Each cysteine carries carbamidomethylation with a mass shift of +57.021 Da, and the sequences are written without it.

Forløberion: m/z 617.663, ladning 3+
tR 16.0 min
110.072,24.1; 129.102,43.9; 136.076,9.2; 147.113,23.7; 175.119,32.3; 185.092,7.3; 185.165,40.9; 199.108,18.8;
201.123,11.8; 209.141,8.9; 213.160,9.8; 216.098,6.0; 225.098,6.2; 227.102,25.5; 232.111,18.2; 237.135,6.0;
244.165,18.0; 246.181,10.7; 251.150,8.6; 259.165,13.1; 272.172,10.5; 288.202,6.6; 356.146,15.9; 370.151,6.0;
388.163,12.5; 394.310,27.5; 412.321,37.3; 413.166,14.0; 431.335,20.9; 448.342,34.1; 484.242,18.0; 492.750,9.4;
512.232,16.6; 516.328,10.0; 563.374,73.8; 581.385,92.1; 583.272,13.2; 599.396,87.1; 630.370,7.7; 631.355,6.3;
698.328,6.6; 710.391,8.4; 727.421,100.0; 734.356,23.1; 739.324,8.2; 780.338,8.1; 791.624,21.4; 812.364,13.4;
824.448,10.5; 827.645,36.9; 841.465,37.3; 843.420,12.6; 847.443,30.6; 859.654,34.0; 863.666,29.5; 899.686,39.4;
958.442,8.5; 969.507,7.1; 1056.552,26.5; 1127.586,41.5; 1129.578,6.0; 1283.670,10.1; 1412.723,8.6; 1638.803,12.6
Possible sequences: {"VIPEEGVASQNPNNVKR": "high"}
Cleavages seen: 11 of 16
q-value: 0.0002
Species: Apis mellifera
Peaks accounted for:
- 175.12: y1
- 185.17: a2
- 213.16: b2
- 356.15: internal PEE
- 413.17: internal PEEG
- 512.23: internal PEEGV
- 516.33: y4
- 583.27: internal PEEGVA
- 630.37: y5
- 710.39: y6-17
- 727.42: y6
- 824.45: y7-17
- 841.47: y7
- 969.51: y8
- 1056.55: y9
- 1127.59: y10
- 1283.67: y12
- 1412.72: y13
- 1638.80: y15

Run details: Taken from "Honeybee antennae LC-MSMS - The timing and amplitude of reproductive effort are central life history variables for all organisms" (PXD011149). Species of origin: Apis mellifera. Digestion was done with trypsin. MS/MS acquired on Q Exactive.